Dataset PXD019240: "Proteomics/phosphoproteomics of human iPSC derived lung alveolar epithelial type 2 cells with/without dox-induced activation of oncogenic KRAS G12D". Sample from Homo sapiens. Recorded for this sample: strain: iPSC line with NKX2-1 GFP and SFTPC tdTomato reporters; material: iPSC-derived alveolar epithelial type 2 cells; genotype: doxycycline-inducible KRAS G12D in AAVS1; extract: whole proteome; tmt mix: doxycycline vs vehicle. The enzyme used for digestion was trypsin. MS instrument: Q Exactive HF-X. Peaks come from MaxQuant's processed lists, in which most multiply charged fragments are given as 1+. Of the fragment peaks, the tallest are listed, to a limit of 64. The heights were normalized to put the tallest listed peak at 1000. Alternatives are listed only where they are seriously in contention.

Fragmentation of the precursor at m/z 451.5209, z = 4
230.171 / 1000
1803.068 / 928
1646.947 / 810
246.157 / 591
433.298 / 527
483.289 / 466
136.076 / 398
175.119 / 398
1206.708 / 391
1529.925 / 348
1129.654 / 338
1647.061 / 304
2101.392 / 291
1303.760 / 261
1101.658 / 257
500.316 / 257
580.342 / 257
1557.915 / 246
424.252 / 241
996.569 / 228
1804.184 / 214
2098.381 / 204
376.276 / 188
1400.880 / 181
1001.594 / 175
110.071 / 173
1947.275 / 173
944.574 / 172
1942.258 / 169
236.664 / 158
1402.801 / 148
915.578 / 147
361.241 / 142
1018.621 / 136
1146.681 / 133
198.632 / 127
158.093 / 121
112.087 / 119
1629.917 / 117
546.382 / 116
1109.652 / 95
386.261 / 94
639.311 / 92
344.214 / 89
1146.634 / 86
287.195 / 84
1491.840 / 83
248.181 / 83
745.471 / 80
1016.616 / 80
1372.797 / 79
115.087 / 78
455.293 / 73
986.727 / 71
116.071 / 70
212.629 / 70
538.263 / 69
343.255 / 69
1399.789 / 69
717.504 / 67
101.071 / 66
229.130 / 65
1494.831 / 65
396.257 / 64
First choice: (tmt)-NRPPIK(tmt)TYEAR
Assignment confidence: very strong
Other contenders: none
Mods: a TMT 6/10/11-plex tag on the N-terminus and a TMT 6/10/11-plex tag on K6 | Elemental formula: C75[13C]8H137N21[15N]2O21 | Calculated monoisotopic mass: 1802.0568 Da | Precursor error: -1.3 ppm | Explained intensity: 48% | Cleavages seen: 9 of 10 | From protein: BRD4-interacting chromatin-remodeling complex-associated protein (BICRA, Q9NZM4) | Position in protein: 1293-1303 | Observed mass: 1802.054 Da | Order not shown by the fragments: Y8-E9
Marked peaks:
cleaved tag	230.17
p	1803.07
y2	246.16
b2-17	483.29
imm Y	136.08
y1	175.12
y8	1206.71
a9	1529.93
y9	1303.76
b2	500.32
b3-17	580.34
b9	1557.92
y6	996.57
y1-17	158.09
imm R-17	112.09
y7	1109.65
y5	639.31
b1	344.21
y4	538.26
y2-17	229.13